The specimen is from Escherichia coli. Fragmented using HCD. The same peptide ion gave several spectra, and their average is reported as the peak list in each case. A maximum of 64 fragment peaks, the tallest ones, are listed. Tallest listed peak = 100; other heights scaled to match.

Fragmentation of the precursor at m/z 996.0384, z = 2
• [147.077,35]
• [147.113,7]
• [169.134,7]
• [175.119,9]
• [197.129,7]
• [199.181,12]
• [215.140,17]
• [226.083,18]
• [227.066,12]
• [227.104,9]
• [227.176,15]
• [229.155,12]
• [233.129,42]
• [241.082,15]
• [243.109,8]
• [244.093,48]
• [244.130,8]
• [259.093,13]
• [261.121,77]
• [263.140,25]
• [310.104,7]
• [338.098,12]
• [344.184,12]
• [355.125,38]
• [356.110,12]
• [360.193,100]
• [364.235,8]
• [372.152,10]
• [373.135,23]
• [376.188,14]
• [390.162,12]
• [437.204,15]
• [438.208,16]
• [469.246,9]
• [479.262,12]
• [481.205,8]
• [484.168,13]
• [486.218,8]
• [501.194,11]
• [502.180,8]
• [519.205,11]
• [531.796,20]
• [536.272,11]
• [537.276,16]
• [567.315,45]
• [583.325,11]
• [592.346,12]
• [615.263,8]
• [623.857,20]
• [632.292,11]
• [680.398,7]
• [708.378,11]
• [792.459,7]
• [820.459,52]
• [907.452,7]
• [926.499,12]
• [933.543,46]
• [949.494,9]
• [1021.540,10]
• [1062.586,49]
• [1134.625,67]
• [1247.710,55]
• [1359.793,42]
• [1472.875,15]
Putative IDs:
* LLHDLDLLEALLIEENQ (confidence 0.99)
Bond coverage: 14 of 16
Source protein: Uncharacterized Na(+)/H(+) exchanger YjcE (yjcE, P32703)
Position in protein: 533-549
Protein's organism: Escherichia coli
Order not fixed by the main ion series: D6-L7
Peaks accounted for: 147.08 = y1+, 261.12 = y2+, 390.16 = y3+, 519.21 = y4+, 632.29 = y5+, 227.18 = b2+, 364.24 = b3+, 479.26 = b4+, 592.35 = b5+, 820.46 = b7+, 933.54 = b8+, 1062.59 = b9+, 531.80 = b9++, 567.32 = b10++, 623.86 = b11++, 1359.79 = b12+, 680.40 = b12++, 1472.88 = b13+, 243.11 = y2-H2O+, 244.09 = y2-NH3+, 372.15 = y3-H2O+, 373.14 = y3-NH3+, 501.19 = y4-H2O+, 502.18 = y4-NH3+, 615.26 = y5-NH3+, 792.46 = b14-H2O++, 199.18 = a2+, 241.08 = internal-EE-H2O, 259.09 = internal-EE, 481.21 = internal-HDLD, 486.22 = internal-IEEN